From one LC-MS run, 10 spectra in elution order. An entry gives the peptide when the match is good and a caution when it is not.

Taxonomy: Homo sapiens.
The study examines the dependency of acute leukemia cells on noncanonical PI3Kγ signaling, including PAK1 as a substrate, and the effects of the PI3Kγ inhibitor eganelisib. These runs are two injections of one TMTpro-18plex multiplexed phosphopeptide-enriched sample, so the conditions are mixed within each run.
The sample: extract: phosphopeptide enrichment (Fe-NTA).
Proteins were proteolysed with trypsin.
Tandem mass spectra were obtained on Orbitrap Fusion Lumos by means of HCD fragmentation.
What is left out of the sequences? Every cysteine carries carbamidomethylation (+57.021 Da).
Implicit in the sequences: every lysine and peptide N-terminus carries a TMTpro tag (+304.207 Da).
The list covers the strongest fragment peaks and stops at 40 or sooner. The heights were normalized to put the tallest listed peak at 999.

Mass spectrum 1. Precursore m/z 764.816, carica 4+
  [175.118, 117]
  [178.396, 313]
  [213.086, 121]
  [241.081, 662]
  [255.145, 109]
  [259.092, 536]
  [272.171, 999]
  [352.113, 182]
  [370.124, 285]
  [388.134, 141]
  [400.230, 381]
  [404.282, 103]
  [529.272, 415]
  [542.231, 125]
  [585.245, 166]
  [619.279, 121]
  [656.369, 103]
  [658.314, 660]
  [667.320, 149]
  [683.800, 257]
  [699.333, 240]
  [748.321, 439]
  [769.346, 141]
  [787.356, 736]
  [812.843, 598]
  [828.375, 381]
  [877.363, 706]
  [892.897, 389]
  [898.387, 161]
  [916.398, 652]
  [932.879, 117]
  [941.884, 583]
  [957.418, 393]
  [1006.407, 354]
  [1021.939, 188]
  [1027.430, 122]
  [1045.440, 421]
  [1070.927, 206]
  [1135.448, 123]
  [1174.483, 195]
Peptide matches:
- VHDRS[+79.9663]EEEEEEEEEEEEEQPR 0.99
Mods: phosphorylation on S5
Backbone bonds with an ion: 16 of 20
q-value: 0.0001
Neutral mass: 3055.235 Da
Order taken from the database: H2-D3, R4-E7
Peak annotations: [(175.118, "y1+"), (241.081, "int(EE-H2O)"), (255.145, "y2-NH3+"), (259.092, "int(EE)"), (272.171, "y2+"), (370.124, "int(EEE-H2O)"), (388.134, "int(EEE)"), (400.230, "y3+"), (404.282, "b1+"), (529.272, "y4+"), (542.231, "b10+++"), (585.245, "b11+++"), (619.279, "b7++"), (656.369, "b3+"), (658.314, "y5+"), (683.800, "b8++"), (699.333, "b9-H3PO4++"), (748.321, "b9++"), (769.346, "y6-H2O+"), (787.356, "y6+"), (812.843, "b10++"), (828.375, "b11-H3PO4++"), (877.363, "b11++"), (892.897, "b12-H3PO4++"), (898.387, "y7-H2O+"), (916.398, "y7+"), (932.879, "b12-H2O++"), (941.884, "b12++"), (957.418, "b13-H3PO4++"), (1006.407, "b13++"), (1021.939, "b14-H3PO4++"), (1027.430, "y8-H2O+"), (1045.440, "y8+"), (1070.927, "b14++"), (1135.448, "b15++"), (1174.483, "y9+")]

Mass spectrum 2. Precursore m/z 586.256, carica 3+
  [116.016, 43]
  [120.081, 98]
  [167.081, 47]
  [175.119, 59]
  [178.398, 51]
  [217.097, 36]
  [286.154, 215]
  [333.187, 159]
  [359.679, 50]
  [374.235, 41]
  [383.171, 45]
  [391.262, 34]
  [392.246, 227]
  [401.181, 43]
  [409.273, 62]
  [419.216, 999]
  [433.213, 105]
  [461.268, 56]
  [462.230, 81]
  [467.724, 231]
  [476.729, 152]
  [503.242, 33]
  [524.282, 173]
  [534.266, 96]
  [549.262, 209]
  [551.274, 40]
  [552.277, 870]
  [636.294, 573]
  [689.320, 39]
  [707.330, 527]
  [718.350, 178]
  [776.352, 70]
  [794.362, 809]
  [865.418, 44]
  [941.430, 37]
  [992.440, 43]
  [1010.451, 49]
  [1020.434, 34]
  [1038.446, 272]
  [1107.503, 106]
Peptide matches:
- SCPS[+79.9663]FSASSEGTR 0.99
Mods: phosphorylation on S4
Backbone bonds with an ion: 10 of 12
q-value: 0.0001
Neutral mass: 1755.746 Da
Order taken from the database: P3-S4, G11-T12
Peak annotations: [(120.081, "Imm-F"), (175.119, "y1+"), (333.187, "y3+"), (392.246, "b1+"), (462.230, "y4+"), (524.282, "a2+"), (534.266, "b2-H2O+"), (549.262, "y5+"), (552.277, "b2+"), (636.294, "y6+"), (689.320, "y7-H2O+"), (707.330, "y7+"), (718.350, "b4-H3PO4+"), (776.352, "y8-H2O+"), (794.362, "y8+"), (865.418, "b5-H3PO4+"), (941.430, "y9+"), (1010.451, "y10-H3PO4+"), (1107.503, "y11-H3PO4+")]

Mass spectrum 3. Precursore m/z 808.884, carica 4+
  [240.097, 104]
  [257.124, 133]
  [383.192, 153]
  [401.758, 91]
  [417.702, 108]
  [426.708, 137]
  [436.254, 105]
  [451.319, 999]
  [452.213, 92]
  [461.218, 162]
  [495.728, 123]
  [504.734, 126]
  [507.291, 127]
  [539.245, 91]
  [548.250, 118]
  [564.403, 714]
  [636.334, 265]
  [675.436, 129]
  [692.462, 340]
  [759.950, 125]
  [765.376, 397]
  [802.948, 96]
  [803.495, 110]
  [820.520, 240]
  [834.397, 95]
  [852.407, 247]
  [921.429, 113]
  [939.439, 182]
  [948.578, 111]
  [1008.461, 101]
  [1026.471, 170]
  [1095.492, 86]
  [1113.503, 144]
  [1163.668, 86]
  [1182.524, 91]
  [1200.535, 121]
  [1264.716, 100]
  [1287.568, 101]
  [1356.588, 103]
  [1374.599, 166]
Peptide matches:
- MAEESSSSSSSSS[+79.9663]PTAATSQQQQLK 0.80
- MAEESSSSSSSS[+79.9663]SPTAATSQQQQLK 0.10
- MAEESSSSSSS[+79.9663]SSPTAATSQQQQLK 0.05
Localization is not certain.
Neutral mass: 3231.507 Da
Peak annotations, assuming the first: [(257.124, "int(QQ)"), (436.254, "b1+"), (451.319, "y1+"), (507.291, "b2+"), (564.403, "y2+"), (636.334, "b3+"), (675.436, "y3-NH3+"), (692.462, "y3+"), (765.376, "b4+"), (802.948, "y12++"), (803.495, "y4-NH3+"), (820.520, "y4+"), (834.397, "b5-H2O+"), (852.407, "b5+"), (921.429, "b6-H2O+"), (939.439, "b6+"), (948.578, "y5+"), (1008.461, "b7-H2O+"), (1026.471, "b7+"), (1095.492, "b8-H2O+"), (1113.503, "b8+"), (1163.668, "y7+"), (1182.524, "b9-H2O+"), (1200.535, "b9+"), (1264.716, "y8+"), (1287.568, "b10+"), (1356.588, "b11-H2O+"), (1374.599, "b11+")]

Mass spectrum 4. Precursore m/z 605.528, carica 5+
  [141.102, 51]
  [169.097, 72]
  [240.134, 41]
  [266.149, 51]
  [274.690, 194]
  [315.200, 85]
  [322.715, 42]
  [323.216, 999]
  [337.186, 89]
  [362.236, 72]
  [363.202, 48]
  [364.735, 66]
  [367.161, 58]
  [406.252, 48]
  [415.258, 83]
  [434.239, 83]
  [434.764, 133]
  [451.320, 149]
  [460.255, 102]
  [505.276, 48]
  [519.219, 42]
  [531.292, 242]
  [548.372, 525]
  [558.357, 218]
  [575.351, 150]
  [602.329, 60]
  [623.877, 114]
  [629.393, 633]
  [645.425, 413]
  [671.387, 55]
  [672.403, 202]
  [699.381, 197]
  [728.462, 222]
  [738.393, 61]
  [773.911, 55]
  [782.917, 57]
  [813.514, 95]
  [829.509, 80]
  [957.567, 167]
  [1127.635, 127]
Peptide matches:
- GPVAVTGAST[+79.9663]PEGTAPPPPAAPAPPK 0.55
- GPVAVTGAS[+79.9663]TPEGTAPPPPAAPAPPK 0.40
- GPVAVTGASTPEGT[+79.9663]APPPPAAPAPPK 0.05
Localization is not certain.
Neutral mass: 3022.604 Da
Peak annotations, assuming the first: [(141.102, "int(AP-CO)"), (169.097, "int(AP)"), (240.134, "int(PAA)"), (266.149, "int(APP)"), (274.690, "y2++"), (323.216, "y3++"), (337.186, "int(PPAA)"), (362.236, "b1+"), (363.202, "int(APPP)"), (434.239, "int(PPPAA)"), (451.320, "y1+"), (460.255, "int(PPPPA)"), (505.276, "int(PPAAPA)"), (531.292, "int(PPPPAA)"), (548.372, "y2+"), (558.357, "b3+"), (575.351, "y9++"), (623.877, "y10++"), (629.393, "b4+"), (645.425, "y3+"), (672.403, "y11++"), (728.462, "b5+"), (813.514, "y5+"), (829.509, "b6+"), (957.567, "b8+"), (1127.635, "b10-H3PO4+")]

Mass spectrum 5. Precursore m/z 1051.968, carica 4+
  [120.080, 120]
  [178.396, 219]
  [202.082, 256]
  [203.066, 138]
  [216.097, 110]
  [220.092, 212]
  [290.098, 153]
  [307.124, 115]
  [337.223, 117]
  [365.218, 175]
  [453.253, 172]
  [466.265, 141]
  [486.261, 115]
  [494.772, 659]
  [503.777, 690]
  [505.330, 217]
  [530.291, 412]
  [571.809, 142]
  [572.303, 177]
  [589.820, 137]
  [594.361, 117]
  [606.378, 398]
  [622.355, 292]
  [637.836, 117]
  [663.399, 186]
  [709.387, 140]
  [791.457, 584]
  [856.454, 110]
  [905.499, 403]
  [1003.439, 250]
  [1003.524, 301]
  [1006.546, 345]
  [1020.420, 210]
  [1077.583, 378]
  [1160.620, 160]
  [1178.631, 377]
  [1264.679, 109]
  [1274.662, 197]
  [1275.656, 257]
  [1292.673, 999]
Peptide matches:
- SLTGQNTATNPPGLTGVSFSSSSSSSSSSS[+79.9663]PSNENATSNS 0.25
- SLTGQNTATNPPGLTGVSFSSSSSSSSSS[+79.9663]SPSNENATSNS 0.05
- SLTGQNTATNPPGLTGVSFSSSSSSSSS[+79.9663]SSPSNENATSNS 0.05
- SLTGQNTATNPPGLTGVSFSSSSSSSS[+79.9663]SSSPSNENATSNS 0.05
Localization is not certain.
Neutral mass: 4203.843 Da
Peak annotations, assuming the first: [(120.080, "Imm-F"), (202.082, "y2-H2O+"), (203.066, "y2-NH3+"), (216.097, "int(NT)"), (220.092, "y2+"), (290.098, "y3-NH3+"), (307.124, "y3+"), (365.218, "int(PPGL)"), (466.265, "int(PPGLT)"), (505.330, "b2+"), (606.378, "b3+"), (663.399, "b4+"), (791.457, "b5+"), (905.499, "b6+"), (1006.546, "b7+"), (1020.420, "y10+"), (1077.583, "b8+"), (1160.620, "b9-H2O+"), (1178.631, "b9+"), (1264.679, "a10+"), (1274.662, "b10-H2O+"), (1275.656, "b10-NH3+"), (1292.673, "b10+")]

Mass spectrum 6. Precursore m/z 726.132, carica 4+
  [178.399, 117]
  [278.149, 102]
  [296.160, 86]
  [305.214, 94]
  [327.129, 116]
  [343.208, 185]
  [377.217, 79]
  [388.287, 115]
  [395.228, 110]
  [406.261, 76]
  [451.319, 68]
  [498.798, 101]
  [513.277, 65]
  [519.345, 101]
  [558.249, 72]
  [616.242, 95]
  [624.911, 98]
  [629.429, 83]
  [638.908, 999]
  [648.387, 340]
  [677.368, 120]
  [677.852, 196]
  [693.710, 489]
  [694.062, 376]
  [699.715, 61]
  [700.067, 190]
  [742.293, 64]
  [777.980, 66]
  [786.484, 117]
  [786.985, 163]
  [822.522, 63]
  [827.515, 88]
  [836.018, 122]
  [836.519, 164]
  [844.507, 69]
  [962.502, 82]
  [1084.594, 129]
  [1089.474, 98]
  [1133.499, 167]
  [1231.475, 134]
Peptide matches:
- TLEPVKPPTVPNDYMTS[+79.9663]PAR 0.90
- TLEPVKPPTVPNDYMT[+79.9663]SPAR 0.05
Localization is not certain.
Mods: phosphorylation on S17
Backbone bonds with an ion: 9 of 19
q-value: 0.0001
Neutral mass: 2900.499 Da
Order taken from the database: P4-V5, P7-T9, P11-Y14, M15-S17, P18-R20
Peak annotations, assuming the first: [(278.149, "int(PPT-H2O)"), (296.160, "int(PPT)"), (305.214, "cleaved tag"), (327.129, "int(PND)"), (343.208, "y3+"), (395.228, "int(PPTV)"), (406.261, "b1+"), (513.277, "y5-H3PO4+"), (519.345, "b2+"), (616.242, "y10++"), (629.429, "int(PVK)"), (638.908, "b6++"), (648.387, "b3+"), (742.293, "y6+"), (786.484, "b9++"), (786.985, "b9++ M+1"), (836.018, "b10++"), (836.519, "b10++ M+1"), (844.507, "b5+"), (1133.499, "y10-H3PO4+"), (1231.475, "y10+")]

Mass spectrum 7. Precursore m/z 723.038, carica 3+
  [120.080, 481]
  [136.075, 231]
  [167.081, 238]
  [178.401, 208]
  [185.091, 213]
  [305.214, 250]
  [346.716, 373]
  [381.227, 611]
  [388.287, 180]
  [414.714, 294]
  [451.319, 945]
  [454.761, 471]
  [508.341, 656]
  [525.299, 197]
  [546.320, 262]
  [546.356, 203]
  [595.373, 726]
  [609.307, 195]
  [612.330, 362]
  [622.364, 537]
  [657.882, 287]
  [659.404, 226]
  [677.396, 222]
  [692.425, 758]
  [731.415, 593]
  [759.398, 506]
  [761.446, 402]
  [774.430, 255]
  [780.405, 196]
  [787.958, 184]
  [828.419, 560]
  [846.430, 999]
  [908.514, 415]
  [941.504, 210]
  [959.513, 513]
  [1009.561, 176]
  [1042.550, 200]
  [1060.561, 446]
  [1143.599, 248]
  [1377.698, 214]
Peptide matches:
- GYSFSLTTFS[+79.9663]PSGK 0.99
Mods: phosphorylation on S10
Backbone bonds with an ion: 10 of 13
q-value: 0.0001
Neutral mass: 2166.092 Da
Order taken from the database: G1-Y2, T8-S10
Peak annotations: [(120.080, "Imm-F"), (136.075, "Imm-Y"), (167.081, "int(PS-H2O)"), (185.091, "int(PS)"), (305.214, "cleaved tag"), (346.716, "y4++"), (381.227, "y5-H3PO4++"), (451.319, "y1+"), (454.761, "y6-H3PO4++"), (508.341, "y2+"), (525.299, "b2+"), (595.373, "y3+"), (612.330, "b3+"), (692.425, "y4+"), (759.398, "b4+"), (761.446, "y5-H3PO4+"), (828.419, "b5-H2O+"), (846.430, "b5+"), (908.514, "y6-H3PO4+"), (941.504, "b6-H2O+"), (959.513, "b6+"), (1009.561, "y7-H3PO4+"), (1042.550, "b7-H2O+"), (1060.561, "b7+"), (1143.599, "b8-H2O+"), (1377.698, "b10-H3PO4+")]

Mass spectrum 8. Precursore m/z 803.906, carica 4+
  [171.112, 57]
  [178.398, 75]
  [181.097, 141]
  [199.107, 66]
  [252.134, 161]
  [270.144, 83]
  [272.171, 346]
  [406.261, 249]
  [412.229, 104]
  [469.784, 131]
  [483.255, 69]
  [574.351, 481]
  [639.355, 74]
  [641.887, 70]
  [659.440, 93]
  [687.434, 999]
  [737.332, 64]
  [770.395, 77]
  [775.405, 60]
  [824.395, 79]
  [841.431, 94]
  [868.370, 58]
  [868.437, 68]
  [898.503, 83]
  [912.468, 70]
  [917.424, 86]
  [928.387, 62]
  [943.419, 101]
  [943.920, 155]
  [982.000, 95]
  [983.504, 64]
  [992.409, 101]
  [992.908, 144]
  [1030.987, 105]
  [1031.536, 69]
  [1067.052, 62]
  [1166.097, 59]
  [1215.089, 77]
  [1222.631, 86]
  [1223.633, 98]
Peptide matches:
- TPAIPT[+79.9663]AVNLADSRTPAAAAAMNLAS[+79.9663]PR 0.65
- TPAIPTAVNLADSRT[+79.9663]PAAAAAMNLAS[+79.9663]PR 0.15
- TPAIPTAVNLADS[+79.9663]RTPAAAAAMNLAS[+79.9663]PR 0.10
Localization is not certain.
Neutral mass: 3211.595 Da
Peak annotations, assuming the first: [(171.112, "int(AV)"), (181.097, "int(TP-H2O)"), (199.107, "int(TP)"), (252.134, "int(TPA-H2O)"), (270.144, "int(TPA)"), (272.171, "y2+"), (406.261, "b1+"), (412.229, "y4-H3PO4+"), (574.351, "b3+"), (639.355, "y6-H3PO4+"), (659.440, "a4+"), (687.434, "b4+"), (737.332, "y6+"), (770.395, "y7-H3PO4+"), (841.431, "y8-H3PO4+"), (868.370, "y7+"), (912.468, "y9-H3PO4+"), (917.424, "y18-NH3++"), (983.504, "y10-H3PO4+"), (1030.987, "y20-NH3++"), (1222.631, "y13-H3PO4+"), (1223.633, "y13-H3PO4+ M+1")]

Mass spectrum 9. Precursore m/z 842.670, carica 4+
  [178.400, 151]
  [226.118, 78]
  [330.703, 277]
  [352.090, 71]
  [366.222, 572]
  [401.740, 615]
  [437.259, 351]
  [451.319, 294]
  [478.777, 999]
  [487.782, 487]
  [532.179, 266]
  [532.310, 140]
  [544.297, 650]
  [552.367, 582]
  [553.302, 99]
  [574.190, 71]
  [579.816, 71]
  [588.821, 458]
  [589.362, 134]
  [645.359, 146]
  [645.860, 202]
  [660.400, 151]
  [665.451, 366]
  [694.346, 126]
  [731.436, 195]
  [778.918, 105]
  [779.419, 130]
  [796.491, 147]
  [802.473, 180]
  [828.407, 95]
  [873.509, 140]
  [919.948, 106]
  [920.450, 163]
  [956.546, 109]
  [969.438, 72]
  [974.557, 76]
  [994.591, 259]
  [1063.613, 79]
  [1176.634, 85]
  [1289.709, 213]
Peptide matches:
- AAAAAAAATMALAAPSS[+79.9663]PTPES[+79.9663]PTMLTK 0.55
- AAAAAAAATMALAAPSSPT[+79.9663]PES[+79.9663]PTMLTK 0.25
- AAAAAAAATMALAAPS[+79.9663]SPTPES[+79.9663]PTMLTK 0.15
Localization is not certain.
Neutral mass: 3366.651 Da
Peak annotations, assuming the first: [(352.090, "int(PSS[+79.9663])"), (451.319, "y1+"), (532.310, "y7-H3PO4++"), (552.367, "y2+"), (589.362, "b4+"), (645.359, "y9-H3PO4++"), (645.860, "y9-H3PO4++ M+1"), (660.400, "b5+"), (665.451, "y3+"), (694.346, "y9++"), (731.436, "b6+"), (796.491, "y4+"), (802.473, "b7+"), (873.509, "b8+"), (919.948, "y14-H3PO4++"), (920.450, "y14-H3PO4++ M+1"), (956.546, "b9-H2O+"), (974.557, "b9+"), (994.591, "y6+"), (1063.613, "y7-H3PO4+"), (1176.634, "b11+"), (1289.709, "b12+")]

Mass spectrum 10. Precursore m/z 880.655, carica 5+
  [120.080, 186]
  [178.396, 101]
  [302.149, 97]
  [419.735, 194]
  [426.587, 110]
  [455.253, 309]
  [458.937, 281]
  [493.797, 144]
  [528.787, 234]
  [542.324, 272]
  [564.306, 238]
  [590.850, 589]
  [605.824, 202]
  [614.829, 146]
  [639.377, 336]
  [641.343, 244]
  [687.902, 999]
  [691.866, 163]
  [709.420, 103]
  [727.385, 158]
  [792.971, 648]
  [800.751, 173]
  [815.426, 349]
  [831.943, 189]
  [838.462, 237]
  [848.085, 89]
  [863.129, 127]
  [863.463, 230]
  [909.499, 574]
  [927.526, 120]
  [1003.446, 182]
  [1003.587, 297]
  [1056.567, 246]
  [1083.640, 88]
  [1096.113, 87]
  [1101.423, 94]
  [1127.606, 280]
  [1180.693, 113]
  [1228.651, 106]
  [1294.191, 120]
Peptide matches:
- QYLEAFATATASGVPNGEDS[+79.9663]PPQVPLPPPPPPPPRPVAR 0.75
- QYLEAFATAT[+79.9663]ASGVPNGEDSPPQVPLPPPPPPPPRPVAR 0.10
Localization is not certain.
Neutral mass: 4398.239 Da
Peak annotations, assuming the first: [(120.080, "Imm-F"), (426.587, "y12+++"), (458.937, "y13+++"), (493.797, "y9++"), (542.324, "y10++"), (590.850, "y11++"), (639.377, "y12++"), (687.902, "y13++"), (709.420, "b3+"), (792.971, "y15++"), (838.462, "b4+"), (909.499, "b5+"), (1003.587, "y19++"), (1056.567, "b6+"), (1083.640, "y10+"), (1127.606, "b7+"), (1180.693, "y11+"), (1228.651, "b8+"), (1294.191, "y25-H3PO4++")]